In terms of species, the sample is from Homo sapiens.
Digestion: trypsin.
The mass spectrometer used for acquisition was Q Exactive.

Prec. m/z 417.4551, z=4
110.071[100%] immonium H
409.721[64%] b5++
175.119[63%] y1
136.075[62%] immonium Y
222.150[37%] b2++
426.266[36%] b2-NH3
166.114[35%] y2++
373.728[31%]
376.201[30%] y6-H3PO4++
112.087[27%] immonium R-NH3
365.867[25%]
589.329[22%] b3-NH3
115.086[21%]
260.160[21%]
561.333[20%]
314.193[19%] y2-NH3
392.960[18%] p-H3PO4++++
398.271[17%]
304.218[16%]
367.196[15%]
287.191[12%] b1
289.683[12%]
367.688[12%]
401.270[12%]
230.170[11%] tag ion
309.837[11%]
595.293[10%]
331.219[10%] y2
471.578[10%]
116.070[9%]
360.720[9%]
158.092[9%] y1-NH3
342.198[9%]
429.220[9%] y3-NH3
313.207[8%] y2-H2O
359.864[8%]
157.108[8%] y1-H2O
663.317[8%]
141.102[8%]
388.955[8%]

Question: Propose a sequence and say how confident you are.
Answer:
1. (+229.16)-GRYPDHS(+79.97)VDRR: almost certain, 99%

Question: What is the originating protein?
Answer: Scaffold attachment factor B1 (SAFB, Q15424), residues 755 to 765.

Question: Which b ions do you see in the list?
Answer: b1, b2 and b5.

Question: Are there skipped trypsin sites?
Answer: Missed after R2 and R10; count 2.